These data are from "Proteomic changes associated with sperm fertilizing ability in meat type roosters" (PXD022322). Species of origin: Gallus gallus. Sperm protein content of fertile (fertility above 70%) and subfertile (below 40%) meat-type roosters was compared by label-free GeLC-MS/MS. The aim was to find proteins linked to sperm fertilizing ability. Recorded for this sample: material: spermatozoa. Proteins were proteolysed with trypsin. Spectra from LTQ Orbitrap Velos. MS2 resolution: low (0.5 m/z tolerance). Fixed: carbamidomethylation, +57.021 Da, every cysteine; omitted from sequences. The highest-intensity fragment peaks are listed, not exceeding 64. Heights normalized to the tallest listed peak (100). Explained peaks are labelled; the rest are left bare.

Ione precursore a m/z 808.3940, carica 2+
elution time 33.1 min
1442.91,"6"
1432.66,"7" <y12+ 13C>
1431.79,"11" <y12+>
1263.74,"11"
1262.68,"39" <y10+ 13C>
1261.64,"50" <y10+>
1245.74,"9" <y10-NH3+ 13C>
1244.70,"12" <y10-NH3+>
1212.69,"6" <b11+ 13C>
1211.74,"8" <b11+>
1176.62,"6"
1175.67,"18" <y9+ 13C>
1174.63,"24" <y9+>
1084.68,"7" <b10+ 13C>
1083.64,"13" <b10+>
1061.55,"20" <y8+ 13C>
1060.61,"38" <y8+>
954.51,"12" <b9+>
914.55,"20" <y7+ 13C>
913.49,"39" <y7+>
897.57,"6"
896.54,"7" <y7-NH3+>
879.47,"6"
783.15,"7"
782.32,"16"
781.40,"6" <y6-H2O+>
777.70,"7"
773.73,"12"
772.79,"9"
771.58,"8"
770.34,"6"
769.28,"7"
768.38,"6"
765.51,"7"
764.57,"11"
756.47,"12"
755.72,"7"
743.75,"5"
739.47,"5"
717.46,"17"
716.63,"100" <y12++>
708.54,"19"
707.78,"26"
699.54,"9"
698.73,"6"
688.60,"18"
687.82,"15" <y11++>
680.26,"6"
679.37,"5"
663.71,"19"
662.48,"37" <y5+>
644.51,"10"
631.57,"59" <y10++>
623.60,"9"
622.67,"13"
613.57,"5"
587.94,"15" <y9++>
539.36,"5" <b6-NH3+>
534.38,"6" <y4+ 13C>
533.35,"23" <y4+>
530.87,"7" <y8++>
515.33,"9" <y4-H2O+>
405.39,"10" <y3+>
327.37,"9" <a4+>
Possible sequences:
1. AIGISNFNHEQTER	confident, 99%
Intensity explained: 67%; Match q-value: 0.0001; Source protein: aldose reductase (LOC418170, E1BVD1); Protein positions: 156-169; Taxon: Gallus gallus; Neutral mass: 1614.773 Da